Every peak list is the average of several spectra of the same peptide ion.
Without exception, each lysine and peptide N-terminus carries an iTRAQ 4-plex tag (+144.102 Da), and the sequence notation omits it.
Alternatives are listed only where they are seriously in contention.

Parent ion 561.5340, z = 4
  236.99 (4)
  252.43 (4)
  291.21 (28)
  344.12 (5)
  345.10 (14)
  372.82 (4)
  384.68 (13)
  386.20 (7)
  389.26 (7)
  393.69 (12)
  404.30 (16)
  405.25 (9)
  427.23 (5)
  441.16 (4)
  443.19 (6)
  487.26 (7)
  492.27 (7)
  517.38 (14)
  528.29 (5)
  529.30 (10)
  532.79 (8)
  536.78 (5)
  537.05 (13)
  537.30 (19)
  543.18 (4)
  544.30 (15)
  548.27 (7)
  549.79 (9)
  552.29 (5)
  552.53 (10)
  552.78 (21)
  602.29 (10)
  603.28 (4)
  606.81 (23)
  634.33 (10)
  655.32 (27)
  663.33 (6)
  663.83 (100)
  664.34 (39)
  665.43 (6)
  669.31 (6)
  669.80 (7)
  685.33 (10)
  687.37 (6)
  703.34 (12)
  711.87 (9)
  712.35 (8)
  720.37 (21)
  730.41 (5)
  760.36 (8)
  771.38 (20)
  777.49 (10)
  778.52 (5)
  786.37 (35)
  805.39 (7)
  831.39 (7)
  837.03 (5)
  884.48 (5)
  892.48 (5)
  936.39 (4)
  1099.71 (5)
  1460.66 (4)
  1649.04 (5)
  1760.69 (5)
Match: LNDDTTINNDVIHNDNK
Certainty: 99%
Mods: only the fixed ones | Theoretical neutral mass: 2242.1069 Da | Order taken from the database: L1-D3, N14-D15
Peak annotations:
291.21  y1
405.25  y2
634.33  y4
771.38  y5
386.20  y5(2+)
884.48  y6
492.27  y7(2+)
549.79  y8(2+)
606.81  y9(2+)
663.83  y10(2+)
720.37  y11(2+)
487.26  b3
602.29  b4
703.34  b5
805.39  b13(2+)
655.32  y10-17(2+)
685.33  b5-18
786.37  b6-18
344.12  internal NND
345.10  internal NDD
443.19  internal NNDV

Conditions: The sample under study is from Plasmodium falciparum. MS/MS fragmentation: HCD.